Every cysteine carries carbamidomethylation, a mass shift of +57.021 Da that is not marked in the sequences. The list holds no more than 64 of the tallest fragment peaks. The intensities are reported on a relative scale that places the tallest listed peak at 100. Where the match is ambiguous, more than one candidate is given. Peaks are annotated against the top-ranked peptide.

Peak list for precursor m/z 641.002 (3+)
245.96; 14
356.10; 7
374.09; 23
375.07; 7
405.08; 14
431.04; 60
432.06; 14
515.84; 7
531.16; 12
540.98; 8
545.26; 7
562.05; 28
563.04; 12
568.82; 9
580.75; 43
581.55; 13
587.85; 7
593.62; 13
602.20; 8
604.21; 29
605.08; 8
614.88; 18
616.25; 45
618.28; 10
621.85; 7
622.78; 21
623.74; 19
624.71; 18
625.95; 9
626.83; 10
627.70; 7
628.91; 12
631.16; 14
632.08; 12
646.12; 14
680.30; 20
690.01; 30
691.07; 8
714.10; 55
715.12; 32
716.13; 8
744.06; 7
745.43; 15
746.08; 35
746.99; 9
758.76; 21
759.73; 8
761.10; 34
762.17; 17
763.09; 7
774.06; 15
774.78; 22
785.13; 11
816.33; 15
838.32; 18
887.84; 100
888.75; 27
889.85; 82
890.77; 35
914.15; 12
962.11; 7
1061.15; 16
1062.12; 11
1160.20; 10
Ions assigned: y2+ +VK 245.96, y3+ +Q 374.09, y4+ +G 431.04, y5+ +M 562.05, y6+ +Q 690.01, y7+ +A 761.10, y10++ +EFV 568.82, y11++ +A 604.21, y14++ +PLV 758.76, y15++ +D 816.33, y16++ +F 889.85, b4+ 405.08, b6+ +PL 614.88, b7+ +V 714.10, b8+ +A 785.13, b9+ +E 914.15, b10+ +F 1061.15, b10++ 531.16, b11+ +V 1160.20, b11++ 580.75, b12++ +A 616.25, b13++ +Q 680.30, b14++ +M 746.08, b15++ +G 774.06, b16++ +Q 838.32, b17++ +V 887.84, y3-H2O+ 356.10, y7-NH3+ 744.06, y3+ M+1 375.07, y4+ M+1 432.06, y5+ M+1 563.04, y6+ M+1 691.07, b7+ M+1 715.12, y7+ M+1 762.17, b10+ M+1 1062.12
Peptide call: AAFDPLVAEFVAQMGQVK
Reliability: 0.99
Elemental formula: C88H137N21O25S; Calculated monoisotopic mass: 1919.9815 Da; Share of listed intensity explained: 71%; Measured neutral mass: 1919.984 Da; Order not shown by the fragments: P5-L6

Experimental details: The digesting enzyme was trypsin. Fragmentation by CID. Low-resolution MS/MS; allow 0.5 m/z on fragment masses.